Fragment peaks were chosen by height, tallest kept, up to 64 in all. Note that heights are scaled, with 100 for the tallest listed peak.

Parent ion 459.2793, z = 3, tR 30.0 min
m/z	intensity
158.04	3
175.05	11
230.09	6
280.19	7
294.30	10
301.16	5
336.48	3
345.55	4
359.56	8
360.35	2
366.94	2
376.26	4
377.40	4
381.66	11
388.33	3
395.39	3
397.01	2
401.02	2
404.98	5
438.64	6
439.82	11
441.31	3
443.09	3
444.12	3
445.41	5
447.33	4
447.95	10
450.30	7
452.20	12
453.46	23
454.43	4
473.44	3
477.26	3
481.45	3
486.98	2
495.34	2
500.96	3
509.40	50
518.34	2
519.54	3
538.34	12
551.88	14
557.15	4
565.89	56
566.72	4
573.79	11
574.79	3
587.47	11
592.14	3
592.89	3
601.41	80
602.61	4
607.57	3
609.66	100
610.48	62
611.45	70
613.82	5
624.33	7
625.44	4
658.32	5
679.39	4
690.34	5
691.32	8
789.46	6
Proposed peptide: [TMT6plex]-K[TMT6plex]MGQNLAR, confident, 99%
Calculated monoisotopic mass: 1374.8171 Da | Mass error: -0.8 ppm | Cleavages seen: 6 of 7 | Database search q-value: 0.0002 | Protein: Integrin beta-4 (ITGB4, P16144)
Ion assignments: y1 (175.05) | b1^2+ (294.30) | y7^2+ (395.39) | b4^2+ (452.20) | parent-H2O^3+ (453.46) | b5^2+ (509.40) | b6^2+ (565.89) | b1 (587.47) | y5 or b7^2+ (601.41) | y6 (658.32) | y7 (789.46)

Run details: The sample analysed here came from Homo sapiens. Conditions of this sample: fraction: 17. The protease here was trypsin. Instrument: Orbitrap Fusion Lumos (fragmentation by CID). Fragments were measured at unit resolution, so match them within 0.5 m/z.